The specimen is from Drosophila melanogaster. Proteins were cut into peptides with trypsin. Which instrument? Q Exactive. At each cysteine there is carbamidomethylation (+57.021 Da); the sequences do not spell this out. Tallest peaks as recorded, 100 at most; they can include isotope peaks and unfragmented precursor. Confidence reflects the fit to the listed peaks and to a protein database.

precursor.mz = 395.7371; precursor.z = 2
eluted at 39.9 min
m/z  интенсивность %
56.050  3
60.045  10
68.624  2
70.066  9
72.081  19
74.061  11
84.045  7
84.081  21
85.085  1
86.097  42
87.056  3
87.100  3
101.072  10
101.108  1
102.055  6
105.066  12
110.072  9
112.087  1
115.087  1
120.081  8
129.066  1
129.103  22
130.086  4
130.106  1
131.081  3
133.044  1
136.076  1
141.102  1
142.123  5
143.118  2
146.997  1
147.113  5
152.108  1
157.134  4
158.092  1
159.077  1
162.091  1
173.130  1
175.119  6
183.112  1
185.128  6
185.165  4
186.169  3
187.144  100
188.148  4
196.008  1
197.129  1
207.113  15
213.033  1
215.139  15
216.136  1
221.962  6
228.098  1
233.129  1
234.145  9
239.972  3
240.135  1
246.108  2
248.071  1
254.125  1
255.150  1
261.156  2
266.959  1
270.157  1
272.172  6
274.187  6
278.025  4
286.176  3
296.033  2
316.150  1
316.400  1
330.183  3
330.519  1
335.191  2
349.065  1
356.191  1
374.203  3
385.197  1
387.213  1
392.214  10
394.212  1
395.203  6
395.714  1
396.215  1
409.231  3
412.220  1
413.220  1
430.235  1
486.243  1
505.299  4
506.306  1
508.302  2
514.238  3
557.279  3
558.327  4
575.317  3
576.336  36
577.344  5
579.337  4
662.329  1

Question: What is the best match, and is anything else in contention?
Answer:
* TIALGTSK - firm, 99%

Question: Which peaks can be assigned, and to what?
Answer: 60.05 = Imm-S, 74.06 = a1, 84.08 = Imm-K-NH3, 85.09 = Imm-K-NH3 M+1, 86.10 = Imm-L/I, 87.10 = Imm-L/I M+1, 101.11 = Imm-K, 129.10 = y1-H2O, 130.09 = y1-NH3, 130.11 = y1-H2O M+1, 131.08 = int. GT-CO, 147.11 = y1, 157.13 = int. IA-CO, 159.08 = int. GT, 185.13 = int. IA, 187.14 = a2, 188.15 = a2 M+1, 197.13 = b2-H2O, 215.14 = b2, 216.14 = y2-H2O, 228.10 = int. GTS-H2O, 234.15 = y2, 246.11 = int. GTS, 286.18 = b3, 335.19 = y3, 374.20 = y4-H2O, 392.21 = y4, 505.30 = y5, 506.31 = y5 M+1, 558.33 = y6-H2O, 576.34 = y6, 577.34 = y6 M+1

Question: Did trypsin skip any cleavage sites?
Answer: It has none.